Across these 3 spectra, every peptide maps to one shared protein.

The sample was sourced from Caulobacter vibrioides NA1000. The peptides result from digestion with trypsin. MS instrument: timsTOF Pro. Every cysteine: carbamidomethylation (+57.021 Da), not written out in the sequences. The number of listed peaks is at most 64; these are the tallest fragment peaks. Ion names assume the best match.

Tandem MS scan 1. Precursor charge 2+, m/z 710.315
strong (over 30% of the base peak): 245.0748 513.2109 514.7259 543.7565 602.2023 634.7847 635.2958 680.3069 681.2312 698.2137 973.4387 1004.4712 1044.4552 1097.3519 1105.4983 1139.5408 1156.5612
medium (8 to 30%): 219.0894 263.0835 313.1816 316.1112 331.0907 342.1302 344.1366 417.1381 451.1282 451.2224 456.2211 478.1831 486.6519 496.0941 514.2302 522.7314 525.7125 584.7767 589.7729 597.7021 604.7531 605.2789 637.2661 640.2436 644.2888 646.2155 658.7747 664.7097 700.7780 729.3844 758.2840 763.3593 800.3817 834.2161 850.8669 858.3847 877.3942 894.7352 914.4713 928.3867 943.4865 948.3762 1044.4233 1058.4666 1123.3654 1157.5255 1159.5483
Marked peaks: 263.0835 (y2); 245.0748 (b2); 316.1112 (b3); 858.3847 (b8); 973.4387 (b9); 1044.4552 (b10); 522.7314 (b10²⁺); 1157.5255 (b11); 543.7565 (y10-H2O²⁺); 644.2888 (y12-NH3²⁺); 514.2302 (b10-NH3²⁺); 1139.5408 (b11-H2O); 634.7847 (b12-H2O²⁺); 635.2958 (b12-NH3²⁺)
First choice: DEATGDRLDALED, probability 95%

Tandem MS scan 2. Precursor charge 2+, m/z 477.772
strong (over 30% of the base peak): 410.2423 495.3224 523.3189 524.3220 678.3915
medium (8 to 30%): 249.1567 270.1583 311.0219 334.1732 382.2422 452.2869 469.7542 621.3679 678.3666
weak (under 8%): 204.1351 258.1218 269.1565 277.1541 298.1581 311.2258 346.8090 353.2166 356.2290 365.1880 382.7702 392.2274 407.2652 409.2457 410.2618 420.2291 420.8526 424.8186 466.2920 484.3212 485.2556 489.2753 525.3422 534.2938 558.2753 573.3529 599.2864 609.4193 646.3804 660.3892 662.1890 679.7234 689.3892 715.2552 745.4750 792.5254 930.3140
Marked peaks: 269.1565 (y2); 382.2422 (y3); 524.3220 (y5); 621.3679 (y6); 678.3915 (y7); 277.1541 (b2); 334.1732 (b3); 249.1567 (a2); 353.2166 (internal PAAL)
First choice: YLGPAALLH, probability 98%

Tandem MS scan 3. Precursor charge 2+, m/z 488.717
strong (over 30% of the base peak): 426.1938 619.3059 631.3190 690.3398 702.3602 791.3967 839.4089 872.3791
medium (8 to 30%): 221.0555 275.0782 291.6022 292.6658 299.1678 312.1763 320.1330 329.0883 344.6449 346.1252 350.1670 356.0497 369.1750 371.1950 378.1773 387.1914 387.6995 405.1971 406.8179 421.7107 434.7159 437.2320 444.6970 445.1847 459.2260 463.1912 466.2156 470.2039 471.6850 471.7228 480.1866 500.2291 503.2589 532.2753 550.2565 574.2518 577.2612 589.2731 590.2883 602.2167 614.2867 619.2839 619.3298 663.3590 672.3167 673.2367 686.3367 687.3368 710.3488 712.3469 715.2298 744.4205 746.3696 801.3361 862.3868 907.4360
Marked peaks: 503.2589 (y4); 631.3190 (y5); 702.3602 (y6); 862.3868 (y7); 275.0782 (b2); 614.2867 (y5-NH3); 329.0883 (b3-NH3)
First choice: NCAQVCPK, probability 98%

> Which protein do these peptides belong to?
Succinate dehydrogenase iron-sulfur subunit (CCNA_03641, A0A0H3CC40).

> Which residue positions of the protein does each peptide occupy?
YLGPAALLH (191-199), DEATGDRLDALED (209-221), NCAQVCPK (233-240).

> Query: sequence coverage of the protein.
Coverage 12% (30/260 residues).